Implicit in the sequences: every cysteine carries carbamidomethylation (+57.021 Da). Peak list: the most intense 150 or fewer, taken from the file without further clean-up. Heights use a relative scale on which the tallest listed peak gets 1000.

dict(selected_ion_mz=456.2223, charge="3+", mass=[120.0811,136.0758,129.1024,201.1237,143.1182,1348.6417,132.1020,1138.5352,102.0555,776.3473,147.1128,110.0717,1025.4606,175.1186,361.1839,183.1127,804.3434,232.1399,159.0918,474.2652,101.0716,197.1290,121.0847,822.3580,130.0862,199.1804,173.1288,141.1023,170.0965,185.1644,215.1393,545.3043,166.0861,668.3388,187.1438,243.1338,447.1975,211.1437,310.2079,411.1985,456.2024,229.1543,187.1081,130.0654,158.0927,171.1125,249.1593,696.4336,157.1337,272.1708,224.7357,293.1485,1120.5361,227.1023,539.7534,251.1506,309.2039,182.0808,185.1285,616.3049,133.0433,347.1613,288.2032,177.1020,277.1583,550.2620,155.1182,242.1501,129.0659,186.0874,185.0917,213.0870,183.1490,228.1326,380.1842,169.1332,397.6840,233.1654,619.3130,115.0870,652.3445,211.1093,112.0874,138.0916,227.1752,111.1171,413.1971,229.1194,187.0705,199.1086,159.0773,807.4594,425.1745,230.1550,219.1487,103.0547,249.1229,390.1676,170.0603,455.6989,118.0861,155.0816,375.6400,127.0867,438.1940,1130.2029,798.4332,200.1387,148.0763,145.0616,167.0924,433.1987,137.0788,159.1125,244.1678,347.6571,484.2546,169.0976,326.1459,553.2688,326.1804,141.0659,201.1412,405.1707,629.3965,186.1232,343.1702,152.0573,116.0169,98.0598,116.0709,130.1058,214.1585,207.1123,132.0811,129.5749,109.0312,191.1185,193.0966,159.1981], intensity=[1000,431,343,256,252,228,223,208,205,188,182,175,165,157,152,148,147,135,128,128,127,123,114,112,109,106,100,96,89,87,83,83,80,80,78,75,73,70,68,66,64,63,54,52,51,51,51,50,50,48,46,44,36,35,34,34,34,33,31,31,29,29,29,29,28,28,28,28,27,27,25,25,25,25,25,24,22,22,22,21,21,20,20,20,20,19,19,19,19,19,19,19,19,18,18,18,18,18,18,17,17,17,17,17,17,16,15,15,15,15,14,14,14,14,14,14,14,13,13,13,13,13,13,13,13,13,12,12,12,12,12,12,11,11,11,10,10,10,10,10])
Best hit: EVLAELEALEGR with a calcium ion in place of two protons (+37.947 Da); the site is not settled
Chance of being right: 90%
Close rivals: nothing close
Source protein: Phosphoenolpyruvate carboxykinase [GTP], mitochondrial (Pck2, Q8BH04); Location: 625-636; Species: Mus musculus; Neutral mass: 1365.645 Da
Fragment assignments:
| m/z | ion |
|---|---|
| 102.0555 | a1 |
| 112.0874 | immonium R-NH3 |
| 158.0927 | y1-NH3 |
| 175.1186 | y1 |
| 201.1237 | a2 |
| 211.1093 | b2-H2O |
| 229.1194 | b2 |
| 232.1399 | y2 |
| 343.1702 | y3-H2O |
| 361.1839 | y3 |
| 380.1842 | y10+++ |
| 413.1971 | y7++ |
| 474.2652 | y4 |
| 545.3043 | y5 |
| 619.3130 | y11++ |
| 804.3434 | b7-H2O |
| 822.3580 | b7 |
| 1025.4606 | y9 |
| 1120.5361 | y10-H2O |
| 1138.5352 | y10 |

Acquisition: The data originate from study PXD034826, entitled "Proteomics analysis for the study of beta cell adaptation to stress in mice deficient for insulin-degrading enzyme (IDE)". The sample was obtained from Mus musculus. Proteolysis: trypsin. Spectrometer: timsTOF. Processing: isotope clusters collapsed and converted to charge 1; other peaks left as measured.